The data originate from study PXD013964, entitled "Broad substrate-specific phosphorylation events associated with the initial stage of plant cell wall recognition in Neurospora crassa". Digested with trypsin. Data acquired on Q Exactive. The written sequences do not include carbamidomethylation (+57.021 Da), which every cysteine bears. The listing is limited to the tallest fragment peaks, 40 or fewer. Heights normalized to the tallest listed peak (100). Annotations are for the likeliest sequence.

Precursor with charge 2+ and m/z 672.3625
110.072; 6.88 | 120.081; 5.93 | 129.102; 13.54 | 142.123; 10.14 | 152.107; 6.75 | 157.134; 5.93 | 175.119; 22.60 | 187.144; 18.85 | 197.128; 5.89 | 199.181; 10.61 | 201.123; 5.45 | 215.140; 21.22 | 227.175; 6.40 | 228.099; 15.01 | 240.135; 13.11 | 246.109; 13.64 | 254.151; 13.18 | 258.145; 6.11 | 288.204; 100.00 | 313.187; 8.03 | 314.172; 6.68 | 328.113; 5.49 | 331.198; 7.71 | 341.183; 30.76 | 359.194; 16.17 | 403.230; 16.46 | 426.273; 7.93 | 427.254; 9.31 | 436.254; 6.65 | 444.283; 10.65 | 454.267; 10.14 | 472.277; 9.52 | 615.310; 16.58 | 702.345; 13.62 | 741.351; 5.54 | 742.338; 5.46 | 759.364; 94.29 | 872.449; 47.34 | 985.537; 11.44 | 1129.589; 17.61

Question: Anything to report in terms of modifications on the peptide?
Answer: No reportable modification.

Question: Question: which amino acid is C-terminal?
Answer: R (arginine).

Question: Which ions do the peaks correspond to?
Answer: 175.119: y1, 187.144: a2, 197.128: b2-H2O, 199.181: int. LI-CO, 201.123: int. SL, 215.140: b2, 227.175: int. LI, 228.099: int. TGS-H2O, 240.135: int. GSL-H2O, 246.109: int. TGS, 254.151: b3-H2O, 258.145: int. GSL, 288.204: y2, 328.113: int. PDD, 331.198: a4, 341.183: b4-H2O, 359.194: b4, 403.230: y3, 444.283: a5, 454.267: b5-H2O, 472.277: b5, 615.310: y5, 702.345: y6, 741.351: y7-H2O, 742.338: y7-NH3, 759.364: y7, 872.449: y8, 985.537: y9, 1129.589: y11

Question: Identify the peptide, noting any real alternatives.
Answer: LTGSLIGSPDDIR
Est. probability: 0.99

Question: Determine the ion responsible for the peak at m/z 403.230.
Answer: The m/z 403.230 peak is y3, meaning the last 3 residues (DIR), charge 1+.

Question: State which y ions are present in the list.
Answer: y1, y2, y3, y5, y6, y7, y8, y9 and y11.

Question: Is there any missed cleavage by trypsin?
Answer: Zero.